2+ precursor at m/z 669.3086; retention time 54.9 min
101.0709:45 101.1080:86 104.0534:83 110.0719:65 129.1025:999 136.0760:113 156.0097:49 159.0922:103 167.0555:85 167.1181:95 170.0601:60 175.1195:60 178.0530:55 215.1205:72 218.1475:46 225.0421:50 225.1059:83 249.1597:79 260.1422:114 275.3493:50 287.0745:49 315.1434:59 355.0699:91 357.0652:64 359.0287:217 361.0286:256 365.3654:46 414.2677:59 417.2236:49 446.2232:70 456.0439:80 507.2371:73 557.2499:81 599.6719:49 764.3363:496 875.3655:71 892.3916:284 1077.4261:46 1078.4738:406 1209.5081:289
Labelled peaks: 175.1195 y1 +R, 507.2371 y4 +MSN, 764.3363 y7 +GAE, 892.3916 y8 +Q, 1078.4738 y9 +W, 1209.5081 y10 +M, 260.1422 b2 +KM, 446.2232 b3 +W, 875.3655 y8-NH3, 557.2499 b4-NH3, 101.1080 a1, 315.1434 WQ internal, 101.0709 imm. Q, 104.0534 imm. M, 159.0922 imm. W
Potential peptides:
#1 KMWQGAEMSNR (confidence 99%)
Modifications: none
Precursor mass error: +0.8 ppm
Matched intensity: 44%
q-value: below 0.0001
Protein: Small ribosomal subunit protein mS29 (LtaPh_1200400, A0A640KGW8)
Species: Leishmania tarentolae
Precursor neutral mass: 1336.603 Da

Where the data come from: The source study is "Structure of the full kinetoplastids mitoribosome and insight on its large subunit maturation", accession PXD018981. The study covers Leishmania tarentolae and Trypanosoma cruzi cruzi. Protease used: trypsin. Source instrument: Q Exactive.